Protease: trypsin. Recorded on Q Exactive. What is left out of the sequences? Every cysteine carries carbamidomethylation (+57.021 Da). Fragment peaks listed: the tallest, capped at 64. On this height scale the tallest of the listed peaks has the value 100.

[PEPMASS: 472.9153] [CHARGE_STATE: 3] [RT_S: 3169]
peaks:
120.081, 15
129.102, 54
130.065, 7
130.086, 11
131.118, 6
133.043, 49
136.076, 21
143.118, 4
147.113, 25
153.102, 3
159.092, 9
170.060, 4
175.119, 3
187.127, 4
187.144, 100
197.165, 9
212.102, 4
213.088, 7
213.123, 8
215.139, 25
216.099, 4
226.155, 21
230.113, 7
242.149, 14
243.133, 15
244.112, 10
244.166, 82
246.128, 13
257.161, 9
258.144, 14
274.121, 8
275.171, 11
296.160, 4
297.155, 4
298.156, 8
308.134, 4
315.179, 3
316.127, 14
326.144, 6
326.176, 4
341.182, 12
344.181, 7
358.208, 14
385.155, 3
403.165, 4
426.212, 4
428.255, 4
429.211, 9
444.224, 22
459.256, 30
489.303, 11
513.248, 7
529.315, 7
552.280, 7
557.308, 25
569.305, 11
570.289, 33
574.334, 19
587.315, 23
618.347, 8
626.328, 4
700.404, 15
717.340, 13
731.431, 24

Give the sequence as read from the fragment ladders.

The 3+ precursor ion, m/z 472.9153, has neutral mass 1415.724 Da.

y series from the C-terminal end, starting value H2O + H+ (19.018):
y1 147.113: +128.095 = K
y2 244.166: +97.053 = P
y3 358.208: +114.042 = N
y4 459.256: +101.048 = T
y5 587.315: +128.059 = Q
y6 700.404: +113.089 = L/I
Last y ion to whole peptide (MH+): 716.33 = an unassigned stretch

The b series goes from the N-terminus, and its starting value is a proton (1.007):
b2 315.179: +314.172 = maybe K + W; order not shown
b3 444.224: +129.045 = E
b4 557.308: +113.084 = L/I
b5 717.340: +160.032 = C(+57.02)

What the steps support is <314.172>ELCLQTNPK; they leave the rest open. Each L may be isoleucine.

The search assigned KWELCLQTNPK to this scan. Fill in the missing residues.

314.172 Da is KW, whose residues add up to 314.174.
Total: 1415.723 Da calculated, 1415.724 Da from the precursor.

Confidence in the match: 99%
Interpreted peaks:
129.102: y1-H2O
130.086: y1-NH3
133.043: immonium C(cam)
147.113: y1
159.092: immonium W
226.155: y2-H2O
244.166: y2
298.156: b2-NH3
315.179: b2
341.182: y3-NH3
358.208: y3
385.155: internal-ELC-H2O
403.165: internal-ELC
426.212: b3-H2O
429.211: internal-WEL
444.224: b3
459.256: y4
529.315: a4
557.308: b4
569.305: y5-H2O
570.289: y5-NH3
587.315: y5
700.404: y6
717.340: b5